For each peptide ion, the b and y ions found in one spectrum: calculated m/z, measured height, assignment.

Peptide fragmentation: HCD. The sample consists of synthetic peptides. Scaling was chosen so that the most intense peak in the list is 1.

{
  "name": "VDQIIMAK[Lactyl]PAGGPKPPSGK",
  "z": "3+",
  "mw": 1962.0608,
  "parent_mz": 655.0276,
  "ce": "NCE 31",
  "Mz": [147.113,204.134,215.103,291.166,343.161,384.224,388.219,412.735,448.253,456.245,485.272,486.265,496.780,569.329,596.838,632.356,697.877,710.420,754.419,767.441,771.407,810.961,824.462,880.474,895.500,992.552,1192.668,1263.706,1394.746,1507.830],
  "I": [0.299,0.046,0.230,0.010,0.961,0.006,0.034,0.028,0.011,0.198,0.409,0.158,0.358,0.026,0.329,0.132,0.156,0.089,0.261,0.050,0.021,0.011,0.149,0.039,0.073,1.000,0.055,0.050,0.022,0.011],
  "assignment": ["y1","y2","b2","y3","b3","y8(2+)","y4","y9(2+)","y10(2+)","b4","y5","b8(2+)","y11(2+)","b5","y12(2+)","y13(2+)","y14(2+)","y7","y15(2+)","y8","b7","y16(2+)","y9","b17(2+)","y10","y11","y12","y13","y14","y15"]
}

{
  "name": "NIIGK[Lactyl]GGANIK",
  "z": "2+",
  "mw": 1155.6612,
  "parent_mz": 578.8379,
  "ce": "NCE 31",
  "Mz": [147.113,228.134,260.197,341.218,356.703,374.240,380.222,398.240,408.732,445.277,449.243,465.274,502.298,521.816,559.320,598.356,655.377,759.436,783.436,816.457,897.479,929.541,1010.563,1042.625],
  "I": [0.108,1.000,0.024,0.179,0.001,0.093,0.077,0.029,0.026,0.016,0.002,0.114,0.092,0.014,0.515,0.011,0.002,0.139,0.059,0.948,0.005,0.728,0.004,0.002],
  "assignment": ["y1","b2","y2","b3","b7(2+)","y3","y7(2+)","b4","y8(2+)","y4","b9(2+)","y9(2+)","y5","y10(2+)","y6","b5","b6","y7","b8","y8","b9","y9","b10","y10"]
}

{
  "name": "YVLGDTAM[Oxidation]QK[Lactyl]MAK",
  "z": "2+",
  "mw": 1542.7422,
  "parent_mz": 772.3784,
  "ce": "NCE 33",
  "Mz": [147.113,218.150,263.139,349.190,448.222,549.307,677.365,824.400,895.438,996.485,1111.512,1168.534,1281.618],
  "I": [0.238,0.162,1.000,0.187,0.055,0.212,0.199,0.251,0.278,0.266,0.153,0.638,0.463],
  "assignment": ["y1","y2","b2","y3","y7(2+)","y4","y5","y6","y7","y8","y9","y10","y11"]
}